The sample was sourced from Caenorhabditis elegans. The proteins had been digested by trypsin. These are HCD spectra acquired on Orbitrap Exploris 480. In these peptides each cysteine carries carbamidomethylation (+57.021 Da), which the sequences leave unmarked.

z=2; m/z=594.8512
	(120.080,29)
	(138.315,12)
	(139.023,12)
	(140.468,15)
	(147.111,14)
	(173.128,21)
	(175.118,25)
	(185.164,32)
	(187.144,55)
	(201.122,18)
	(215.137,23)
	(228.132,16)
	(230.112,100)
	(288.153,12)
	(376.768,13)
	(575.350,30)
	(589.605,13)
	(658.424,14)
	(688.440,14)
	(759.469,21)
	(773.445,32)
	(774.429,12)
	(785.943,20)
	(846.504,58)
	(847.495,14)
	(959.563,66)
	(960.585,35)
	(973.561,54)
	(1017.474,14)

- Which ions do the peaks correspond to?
  - 175.118: y1+
- 575.350: y5+
- 688.440: y6+
- 759.469: y7+
- 846.504: y8+
- 230.112: b2+
- 288.153: internal-LSS

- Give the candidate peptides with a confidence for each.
  TQLSALSSLLR, 99%